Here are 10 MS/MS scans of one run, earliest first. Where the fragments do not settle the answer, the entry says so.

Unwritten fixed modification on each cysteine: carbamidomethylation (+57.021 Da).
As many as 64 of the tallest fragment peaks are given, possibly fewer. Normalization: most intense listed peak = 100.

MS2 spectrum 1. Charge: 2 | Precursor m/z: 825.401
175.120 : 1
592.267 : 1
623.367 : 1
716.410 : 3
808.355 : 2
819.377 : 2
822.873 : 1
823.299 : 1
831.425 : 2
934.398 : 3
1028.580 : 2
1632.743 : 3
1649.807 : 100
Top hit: RFNTANDDNVTQVR 0.60 / none of these 0.40
Neutral mass: 1648.787 Da
Ions assigned:
ion	m/z
y1	175.120
y6	716.410
b7	819.377
y7	831.425
b8	934.398
prec	1649.807

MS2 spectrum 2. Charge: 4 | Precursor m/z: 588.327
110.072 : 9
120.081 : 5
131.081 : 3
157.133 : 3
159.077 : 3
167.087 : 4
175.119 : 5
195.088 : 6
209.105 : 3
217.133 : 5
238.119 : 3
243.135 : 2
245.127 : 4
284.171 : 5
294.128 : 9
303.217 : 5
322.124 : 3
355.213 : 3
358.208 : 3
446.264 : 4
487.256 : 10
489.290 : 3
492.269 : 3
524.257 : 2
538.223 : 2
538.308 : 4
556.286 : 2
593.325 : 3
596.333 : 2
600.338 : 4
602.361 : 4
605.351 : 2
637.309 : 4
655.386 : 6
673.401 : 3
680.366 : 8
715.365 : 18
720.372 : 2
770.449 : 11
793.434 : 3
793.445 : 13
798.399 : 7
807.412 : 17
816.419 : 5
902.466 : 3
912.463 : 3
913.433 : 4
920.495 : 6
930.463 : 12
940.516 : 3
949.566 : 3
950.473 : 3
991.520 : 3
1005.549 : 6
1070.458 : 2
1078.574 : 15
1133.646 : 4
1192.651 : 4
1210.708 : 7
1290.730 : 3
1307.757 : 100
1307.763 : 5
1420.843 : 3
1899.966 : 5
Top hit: PFLELDTNLPANRVPAGLEKR 0.99
Molecular formula: C105H172N30O31; Matched intensity: 56%; Neutral mass: 2349.279 Da
Ions assigned:
ion	m/z
imm F	120.081
y1	175.119
a2	217.133
internal-LE	243.135
b2	245.127
y2	303.217
b3	358.208
b4	487.256
internal-PANRV	538.308
b5	600.338
y5	602.361
y6-H2O	655.386
y6	673.401
b6	715.365
y7	770.449
b7-H2O	798.399
b7	816.419
a8	902.466
b8-H2O	912.463
b8-NH3	913.433
b8	930.463
y11	1210.708
y12-NH3	1290.730
y12	1307.757
y13	1420.843

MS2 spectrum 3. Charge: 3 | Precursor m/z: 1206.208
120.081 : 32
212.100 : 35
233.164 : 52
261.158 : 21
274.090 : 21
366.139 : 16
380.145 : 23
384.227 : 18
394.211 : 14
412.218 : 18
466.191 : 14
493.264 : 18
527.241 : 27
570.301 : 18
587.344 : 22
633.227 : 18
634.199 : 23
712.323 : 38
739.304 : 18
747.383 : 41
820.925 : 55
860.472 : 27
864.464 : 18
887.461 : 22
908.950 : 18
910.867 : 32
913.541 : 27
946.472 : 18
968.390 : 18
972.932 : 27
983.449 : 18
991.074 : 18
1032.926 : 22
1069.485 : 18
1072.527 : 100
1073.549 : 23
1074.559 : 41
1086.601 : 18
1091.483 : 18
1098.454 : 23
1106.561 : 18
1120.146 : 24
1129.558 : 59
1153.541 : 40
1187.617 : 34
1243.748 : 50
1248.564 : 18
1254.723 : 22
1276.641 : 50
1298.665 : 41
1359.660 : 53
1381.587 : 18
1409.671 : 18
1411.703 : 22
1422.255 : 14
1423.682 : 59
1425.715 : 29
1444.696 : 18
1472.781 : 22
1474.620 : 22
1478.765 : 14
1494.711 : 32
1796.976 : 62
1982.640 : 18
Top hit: LFPNSLDQTDM[Oxidation]HGDSEYNIM[Oxidation]FGPDICGPGTKK 0.90
Molecular formula: C155H234N40O54S3; Matched intensity: 35%; Protein match: Calreticulin (CALR, P27797); Neutral mass: 3615.602 Da
Ions assigned:
ion	m/z
imm F	120.081
internal-GPG	212.100
a2	233.164
b2	261.158
internal-SEY	380.145
internal-PGTK	384.227
internal-PNSL	412.218
internal-PNSLD	527.241
y6	587.344
y7	747.383
y8	860.472
y10	1072.527
y11	1129.558
y12	1276.641
y13-CH4SO	1359.660
y13	1423.682

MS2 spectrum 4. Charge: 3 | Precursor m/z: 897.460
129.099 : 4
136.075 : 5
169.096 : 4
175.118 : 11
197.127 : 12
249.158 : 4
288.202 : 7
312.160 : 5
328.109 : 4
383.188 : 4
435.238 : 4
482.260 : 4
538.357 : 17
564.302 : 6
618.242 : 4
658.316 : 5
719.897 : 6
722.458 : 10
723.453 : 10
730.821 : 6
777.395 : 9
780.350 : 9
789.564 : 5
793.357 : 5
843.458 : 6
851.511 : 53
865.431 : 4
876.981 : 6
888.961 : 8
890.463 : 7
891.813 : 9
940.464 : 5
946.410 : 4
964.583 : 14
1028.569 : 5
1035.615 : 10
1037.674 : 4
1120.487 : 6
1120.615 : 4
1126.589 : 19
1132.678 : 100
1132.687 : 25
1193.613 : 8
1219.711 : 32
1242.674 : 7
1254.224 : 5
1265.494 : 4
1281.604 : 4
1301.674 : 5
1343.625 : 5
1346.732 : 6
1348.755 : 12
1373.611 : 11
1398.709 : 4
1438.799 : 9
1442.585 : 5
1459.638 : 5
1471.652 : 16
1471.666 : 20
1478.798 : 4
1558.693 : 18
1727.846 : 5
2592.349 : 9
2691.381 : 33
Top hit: VPKDERGSAADSEESPAIEAIHLLR 0.90
Molecular formula: C114H188N34O41; Matched intensity: 36%; Protein match: Delta-aminolevulinic acid dehydratase (ALAD, P13716); Neutral mass: 2689.358 Da
Ions assigned:
ion	m/z
y1	175.118
b2	197.127
y2	288.202
internal-PAIEA	482.260
y4	538.357
y6	722.458
y7	851.511
y8	964.583
y9	1035.615
y10	1132.687
y11	1219.711
y12	1348.755
b14	1471.666
b15	1558.693

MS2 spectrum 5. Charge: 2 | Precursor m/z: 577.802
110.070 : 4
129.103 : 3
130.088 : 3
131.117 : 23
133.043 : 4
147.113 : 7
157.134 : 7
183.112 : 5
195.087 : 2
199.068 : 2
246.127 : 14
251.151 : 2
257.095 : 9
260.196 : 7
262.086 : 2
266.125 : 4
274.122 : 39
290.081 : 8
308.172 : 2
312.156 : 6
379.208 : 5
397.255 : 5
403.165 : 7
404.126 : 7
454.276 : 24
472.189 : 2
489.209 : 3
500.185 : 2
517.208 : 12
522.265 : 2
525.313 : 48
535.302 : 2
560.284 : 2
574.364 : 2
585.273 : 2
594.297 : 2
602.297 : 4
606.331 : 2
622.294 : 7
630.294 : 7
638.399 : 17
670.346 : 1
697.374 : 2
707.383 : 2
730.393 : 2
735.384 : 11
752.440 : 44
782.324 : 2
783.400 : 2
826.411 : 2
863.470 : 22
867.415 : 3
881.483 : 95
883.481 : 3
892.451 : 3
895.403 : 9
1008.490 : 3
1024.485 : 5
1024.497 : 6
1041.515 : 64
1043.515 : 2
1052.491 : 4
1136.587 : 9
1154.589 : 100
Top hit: LCENIAGHLK 0.99
Molecular formula: C49H83N15O15S; Matched intensity: 68%; Neutral mass: 1153.589 Da
Ions assigned:
ion	m/z
imm H	110.070
y1-H2O	129.103
y1-NH3	130.088
imm C(cam)	133.043
y1	147.113
internal-GH	195.087
a2	246.127
internal-HL	251.151
y2	260.196
internal-CE-CO	262.086
internal-AGH	266.125
b2	274.122
internal-CE	290.081
internal-GHL	308.172
internal-IAGH	379.208
y3	397.255
b3	403.165
internal-CEN	404.126
y4	454.276
a4	489.209
b4-NH3	500.185
b4	517.208
y5	525.313
a5	602.297
b5	630.294
y6	638.399
y7	752.440
y8-H2O	863.470
a8	867.415
y8	881.483
b8	895.403
b9	1008.490
y9-NH3	1024.485
y9	1041.515

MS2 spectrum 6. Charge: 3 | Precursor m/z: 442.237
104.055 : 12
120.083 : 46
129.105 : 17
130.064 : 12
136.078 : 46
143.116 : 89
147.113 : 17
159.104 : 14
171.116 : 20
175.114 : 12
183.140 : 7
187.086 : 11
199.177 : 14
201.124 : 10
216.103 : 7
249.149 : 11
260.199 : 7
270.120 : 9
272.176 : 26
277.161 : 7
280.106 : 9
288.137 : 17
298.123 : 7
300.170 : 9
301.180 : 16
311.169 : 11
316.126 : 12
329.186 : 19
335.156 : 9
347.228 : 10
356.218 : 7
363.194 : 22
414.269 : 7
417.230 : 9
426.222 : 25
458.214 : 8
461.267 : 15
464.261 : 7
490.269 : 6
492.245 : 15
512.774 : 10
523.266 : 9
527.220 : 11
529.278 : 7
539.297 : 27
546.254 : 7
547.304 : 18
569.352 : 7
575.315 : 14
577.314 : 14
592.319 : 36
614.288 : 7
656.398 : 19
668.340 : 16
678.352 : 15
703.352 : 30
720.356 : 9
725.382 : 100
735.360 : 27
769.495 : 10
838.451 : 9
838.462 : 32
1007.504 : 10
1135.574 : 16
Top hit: NTLYLQMNSLK 0.99
Molecular formula: C58H97N15O18S; Matched intensity: 21%; Protein match: Immunoglobulin heavy variable 3-15 (IGHV3-15, A0A0B4J1V0); Neutral mass: 1323.689 Da
Ions assigned:
ion	m/z
imm M	104.055
imm Y	136.078
y1	147.113
y2	260.199
b3-H2O	311.169
b3	329.186
y3	347.228
y7²⁺	417.230
y4	461.267
b4	492.245
y5	592.319
y6-NH3	703.352

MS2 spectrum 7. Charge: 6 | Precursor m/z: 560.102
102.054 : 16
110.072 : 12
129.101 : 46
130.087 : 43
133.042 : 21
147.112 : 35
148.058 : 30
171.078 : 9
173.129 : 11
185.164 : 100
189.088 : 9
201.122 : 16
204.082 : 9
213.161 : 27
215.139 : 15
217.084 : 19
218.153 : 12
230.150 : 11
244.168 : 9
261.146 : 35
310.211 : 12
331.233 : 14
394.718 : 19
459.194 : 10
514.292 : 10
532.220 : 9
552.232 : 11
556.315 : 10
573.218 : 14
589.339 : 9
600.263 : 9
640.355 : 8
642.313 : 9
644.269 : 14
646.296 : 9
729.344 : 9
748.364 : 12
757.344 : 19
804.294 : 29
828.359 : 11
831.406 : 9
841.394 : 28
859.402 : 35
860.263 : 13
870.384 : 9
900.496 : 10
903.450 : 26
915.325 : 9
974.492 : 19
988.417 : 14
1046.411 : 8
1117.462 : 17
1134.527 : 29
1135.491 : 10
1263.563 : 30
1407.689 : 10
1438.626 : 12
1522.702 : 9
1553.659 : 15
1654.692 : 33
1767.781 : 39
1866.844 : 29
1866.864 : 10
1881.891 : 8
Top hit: LVTDLTKVHTECCHGDLLECADDRADLAK 0.90
Molecular formula: C138H227N41O50S3; Matched intensity: 43%; Protein match: Albumin (ALB, P02768); Neutral mass: 3354.568 Da
Ions assigned:
ion	m/z
imm E	102.054
imm H	110.072
y1-H2O	129.101
y1-NH3	130.087
imm C(cam)	133.042
y1	147.112
a2	185.164
y2-NH3	201.122
b2	213.161
y2	218.153
y3	331.233
y7²⁺	394.718
y15²⁺	831.406
y8	903.450
y9	974.492
y10	1134.527
y11	1263.563
b16	1866.844

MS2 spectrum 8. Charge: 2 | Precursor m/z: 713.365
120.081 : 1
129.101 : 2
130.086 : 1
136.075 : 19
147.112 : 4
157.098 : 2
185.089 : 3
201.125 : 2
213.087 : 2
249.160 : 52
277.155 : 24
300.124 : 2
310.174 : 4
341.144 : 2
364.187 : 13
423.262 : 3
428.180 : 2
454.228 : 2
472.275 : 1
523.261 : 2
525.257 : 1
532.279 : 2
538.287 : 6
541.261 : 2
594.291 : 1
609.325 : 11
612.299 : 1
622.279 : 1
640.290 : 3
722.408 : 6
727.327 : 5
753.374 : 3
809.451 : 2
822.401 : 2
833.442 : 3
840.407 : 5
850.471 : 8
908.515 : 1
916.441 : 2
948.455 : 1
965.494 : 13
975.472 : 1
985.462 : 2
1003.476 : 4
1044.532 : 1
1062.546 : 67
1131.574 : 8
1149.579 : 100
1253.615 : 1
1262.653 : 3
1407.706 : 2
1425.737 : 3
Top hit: YISPDQLADLYK 0.99
Molecular formula: C66H100N14O21; Matched intensity: 89%; Protein match: Alpha-enolase (ENO1, P06733); Neutral mass: 1424.715 Da
Ions assigned:
ion	m/z
y1-H2O	129.101
y1-NH3	130.086
imm Y	136.075
y1	147.112
internal-IS	201.125
internal-PD	213.087
a2	249.160
b2	277.155
y2	310.174
internal-PDQ	341.144
b3	364.187
y3	423.262
internal-SPDQ	428.180
internal-PDQL	454.228
y9-NH3²⁺	523.261
y4	538.287
y5	609.325
internal-PDQLAD	640.290
y6	722.408
y7-NH3	833.442
y7	850.471
y8	965.494
a9	975.472
b9-H2O	985.462
b9	1003.476
y9-H2O	1044.532
y9	1062.546
y10-H2O	1131.574
y10	1149.579
y11	1262.653

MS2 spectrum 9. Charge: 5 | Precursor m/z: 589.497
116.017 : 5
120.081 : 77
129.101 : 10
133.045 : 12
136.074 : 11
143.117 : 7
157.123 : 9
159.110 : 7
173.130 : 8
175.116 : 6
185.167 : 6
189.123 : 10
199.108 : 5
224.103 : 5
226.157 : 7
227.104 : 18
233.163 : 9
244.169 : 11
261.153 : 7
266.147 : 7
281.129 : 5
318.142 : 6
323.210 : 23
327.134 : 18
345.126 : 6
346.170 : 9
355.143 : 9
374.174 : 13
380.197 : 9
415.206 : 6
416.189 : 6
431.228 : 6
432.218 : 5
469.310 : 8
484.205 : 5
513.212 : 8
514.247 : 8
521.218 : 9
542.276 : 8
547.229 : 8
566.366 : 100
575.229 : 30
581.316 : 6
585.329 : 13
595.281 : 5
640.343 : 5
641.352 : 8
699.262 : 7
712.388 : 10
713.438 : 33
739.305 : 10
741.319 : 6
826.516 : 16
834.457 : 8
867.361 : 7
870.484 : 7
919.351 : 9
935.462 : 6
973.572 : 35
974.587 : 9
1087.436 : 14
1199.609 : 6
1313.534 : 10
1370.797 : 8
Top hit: YGPPCPSCPAPEFLGGPSVFLFPPKPK 0.90
Molecular formula: C140H203N31O35S2; Matched intensity: 63%; Protein match: Immunoglobulin heavy constant gamma 4 (IGHG4, P01861); Neutral mass: 2942.449 Da
Ions assigned:
ion	m/z
imm F	120.081
y1-H2O	129.101
imm C(cam)	133.045
imm Y	136.074
internal-PE-CO	199.108
y2-H2O	226.157
internal-PE	227.104
y2	244.169
b3	318.142
internal-PPK	323.210
internal-CPS	345.126
internal-PPC	355.143
internal-PEF	374.174
internal-PSVF	431.228
y4	469.310
internal-PSCPA	513.212
y5	566.366
b5	575.229
internal-PPCPSC	699.262
y6	713.438
y7	826.516
b8	919.351
y8	973.572
b10	1087.436
b12	1313.534
y13	1370.797

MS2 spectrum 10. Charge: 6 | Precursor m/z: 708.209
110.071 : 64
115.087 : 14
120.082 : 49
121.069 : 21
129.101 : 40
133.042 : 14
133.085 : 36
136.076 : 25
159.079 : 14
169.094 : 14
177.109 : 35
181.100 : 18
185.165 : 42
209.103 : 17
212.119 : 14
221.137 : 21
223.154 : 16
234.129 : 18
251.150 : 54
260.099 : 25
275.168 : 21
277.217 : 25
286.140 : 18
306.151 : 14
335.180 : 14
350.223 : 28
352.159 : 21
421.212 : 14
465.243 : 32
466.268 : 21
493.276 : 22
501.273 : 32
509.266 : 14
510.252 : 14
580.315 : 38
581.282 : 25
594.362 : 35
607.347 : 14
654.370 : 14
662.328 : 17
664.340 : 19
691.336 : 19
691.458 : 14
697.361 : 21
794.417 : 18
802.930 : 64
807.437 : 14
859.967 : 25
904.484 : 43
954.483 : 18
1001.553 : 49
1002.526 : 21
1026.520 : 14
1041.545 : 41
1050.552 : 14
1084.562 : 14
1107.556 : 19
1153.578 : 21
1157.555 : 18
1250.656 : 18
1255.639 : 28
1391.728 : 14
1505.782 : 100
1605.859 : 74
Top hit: LHVDPENFRLLGNVLVCVLAHHFGKEFTPPVQAAYQK 0.90
Molecular formula: C196H299N53O51S; Matched intensity: 52%; Protein match: Hemoglobin subunit beta (HBB, P68871); Neutral mass: 4243.210 Da
Ions assigned:
ion	m/z
imm H	110.071
imm F	120.082
y1-H2O	129.101
imm C(cam)	133.042
imm Y	136.076
internal-AH	209.103
a2	223.154
b2	251.150
y2	275.168
b3	350.223
internal-HVD	352.159
y3-NH3	421.212
b4	465.243
internal-PPVQA	493.276
y9²⁺	501.273
y4	509.266
y5	580.315
y17³⁺	662.328
b6	691.336
b14-NH3²⁺	794.417
b14²⁺	802.930
y7	807.437
y8	904.484
y9	1001.553
y10-H2O	1084.562
y22-NH3²⁺	1255.639
b12	1391.728
b13	1505.782

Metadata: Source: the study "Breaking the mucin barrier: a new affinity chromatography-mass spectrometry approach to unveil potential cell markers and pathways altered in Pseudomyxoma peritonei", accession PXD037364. The study covers Homo sapiens and Trypanosoma cruzi cruzi. Digestion was done with trypsin. Instrument = TripleTOF 6600.